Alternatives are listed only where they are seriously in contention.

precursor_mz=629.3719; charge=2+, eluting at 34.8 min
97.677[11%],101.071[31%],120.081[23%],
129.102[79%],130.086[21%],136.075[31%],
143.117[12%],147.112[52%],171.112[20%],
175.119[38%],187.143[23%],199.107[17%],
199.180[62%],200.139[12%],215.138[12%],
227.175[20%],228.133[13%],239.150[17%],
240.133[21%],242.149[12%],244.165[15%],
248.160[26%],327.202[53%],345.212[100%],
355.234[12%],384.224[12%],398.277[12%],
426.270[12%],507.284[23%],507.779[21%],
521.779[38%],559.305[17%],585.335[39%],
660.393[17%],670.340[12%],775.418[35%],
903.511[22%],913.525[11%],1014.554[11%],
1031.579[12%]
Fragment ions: y1+ +K at 147.112, y2+ +T at 248.160, y3+ +P at 345.212, y6+ +TTI at 660.393, y7+ +N(+0.98) at 775.418, y8+ +K at 903.511, y9+ +Q at 1031.579, b2+ +LI at 227.175, b3+ +Q at 355.234, b8+ at 913.525, y1-H2O+ at 129.102, y1-NH3+ at 130.086, y3-H2O+ at 327.202, y9-H2O++ at 507.284, y9-NH3++ at 507.779, a2+ at 199.180, internal PT-CO at 171.112, internal TI-CO at 187.143, internal PT at 199.107, internal TI at 215.138, internal IQ at 242.149, imm Q at 101.071
Candidate sequences: {"LIQKN(+0.98)TTIPTK": "99%"}
Chemical formula: C56H100N14O18; Calculated mass: 1256.7340 Da; Matched intensity: 66%; Stretches of unproven order: T6-I8

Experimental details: The enzyme used for digestion was trypsin. Fragmentation was carried out by HCD, with Q Exactive Plus as the instrument.